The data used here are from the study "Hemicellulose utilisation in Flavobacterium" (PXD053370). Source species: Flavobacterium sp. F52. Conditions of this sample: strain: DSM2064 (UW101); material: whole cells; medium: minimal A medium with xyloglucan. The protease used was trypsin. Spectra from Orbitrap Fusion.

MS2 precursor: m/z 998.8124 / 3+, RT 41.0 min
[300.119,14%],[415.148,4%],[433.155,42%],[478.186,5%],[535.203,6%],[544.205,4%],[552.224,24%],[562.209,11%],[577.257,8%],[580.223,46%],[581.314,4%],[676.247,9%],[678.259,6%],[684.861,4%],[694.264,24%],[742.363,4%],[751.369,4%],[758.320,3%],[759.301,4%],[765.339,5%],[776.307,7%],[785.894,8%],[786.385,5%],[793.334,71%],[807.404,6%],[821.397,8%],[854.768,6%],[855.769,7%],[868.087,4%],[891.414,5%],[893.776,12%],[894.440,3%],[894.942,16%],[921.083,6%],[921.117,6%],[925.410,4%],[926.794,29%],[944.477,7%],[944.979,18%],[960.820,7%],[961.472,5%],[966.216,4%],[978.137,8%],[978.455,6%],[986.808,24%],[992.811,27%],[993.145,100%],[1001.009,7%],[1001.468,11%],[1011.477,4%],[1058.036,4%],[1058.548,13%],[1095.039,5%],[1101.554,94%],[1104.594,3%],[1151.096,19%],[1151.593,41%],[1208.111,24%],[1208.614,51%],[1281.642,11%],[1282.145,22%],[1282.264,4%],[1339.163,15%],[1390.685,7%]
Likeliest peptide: DTTDFNVSNIVFASDFTDETKKPFQK (confident)
PTMs: none
Molecular formula: C134H200N32O46
Monoisotopic mass: 2993.4294 Da
Intensity explained: 75%
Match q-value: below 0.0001
Measured neutral mass: 2993.415 Da
Peak labels: 300.119 (b3-H2O), 415.148 (b4-H2O), 433.155 (b4), 552.224 (a5), 562.209 (b5-H2O), 580.223 (b5), 684.861 (y11^2), 694.264 (b6), 765.339 (a7), 776.307 (b7-NH3), 785.894 (y13^2), 793.334 (b7), 894.942 (y15^2), 926.794 (y24^3), 944.477 (y16^2), 992.811 (precursor-H2O^3), 993.145 (precursor-NH3^3), 1001.009 (y17^2), 1058.036 (y18^2), 1101.554 (y19^2), 1151.096 (y20^2), 1151.593 (y20^2 M+1), 1208.111 (y21^2), 1208.614 (y21^2 M+1), 1281.642 (y22^2), 1282.145 (y22^2 M+1), 1339.163 (y23^2)